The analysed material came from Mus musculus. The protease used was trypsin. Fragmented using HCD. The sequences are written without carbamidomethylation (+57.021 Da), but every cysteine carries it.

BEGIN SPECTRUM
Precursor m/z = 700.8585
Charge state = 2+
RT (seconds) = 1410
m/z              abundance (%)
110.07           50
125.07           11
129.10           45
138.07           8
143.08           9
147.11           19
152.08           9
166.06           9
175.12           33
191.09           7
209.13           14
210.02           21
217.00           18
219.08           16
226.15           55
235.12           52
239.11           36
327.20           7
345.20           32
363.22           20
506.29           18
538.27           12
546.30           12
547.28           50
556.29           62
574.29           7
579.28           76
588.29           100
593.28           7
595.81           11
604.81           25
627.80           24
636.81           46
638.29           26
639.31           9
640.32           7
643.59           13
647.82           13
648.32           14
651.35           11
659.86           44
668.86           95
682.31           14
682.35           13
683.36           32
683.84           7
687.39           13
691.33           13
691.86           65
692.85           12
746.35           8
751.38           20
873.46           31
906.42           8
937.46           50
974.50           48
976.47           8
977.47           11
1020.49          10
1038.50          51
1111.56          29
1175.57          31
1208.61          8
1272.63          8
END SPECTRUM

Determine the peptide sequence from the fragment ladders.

For precursor m/z 700.8585 and charge 2+: neutral mass 1399.702 Da.

Starting from water plus a proton (19.018), the y series reads from the C-terminus:
y1 175.12: +156.10 = R
y? 638.29: +463.17 = a stretch that the mass alone does not identify
y? 751.38: +113.09 = L/I
y? 937.46: +186.08 = W
y? 1038.50: +101.04 = T
y? 1175.57: +137.07 = H
y? 1272.63: +97.06 = P
Between the last y ion and the whole peptide (MH+): 128.08 = K

Reading the b ions from the N-terminus, with a proton (1.007) as the start:
b2 226.15: +225.14 = a gap that fits K + P (order open)
b3 363.22: +137.07 = H

Partial sequence: KPHTWL<gap 463.17>R. I and L are not distinguished.

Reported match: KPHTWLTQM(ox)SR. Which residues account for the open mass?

463.17: TQM(ox)S, 463.174 by calculation
Its calculated mass is 1399.703 Da, and the precursor gives 1399.702.

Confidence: 0.99
Peak labels:
y1+: 175.12
y5+: 638.29
y6+: 751.38
y7+: 937.46
y8+: 1038.50
y9+: 1175.57
y9++: 588.29
y10+: 1272.63
y10++: 636.81
b2+: 226.15
b3+: 363.22
y7-CH4SO+: 873.46
y8-CH4SO+: 974.50
y8-H2O+: 1020.49
y9-CH4SO+: 1111.56
y9-CH4SO++: 556.29
y9-H2O++: 579.28
y10-CH4SO++: 604.81
y10-H2O++: 627.80
b2-NH3+: 209.13
b3-H2O+: 345.20
precursor-CH4SO++: 668.86
precursor-H2O++: 691.86
PH internal: 235.12
HT internal: 239.11
imm. H: 110.07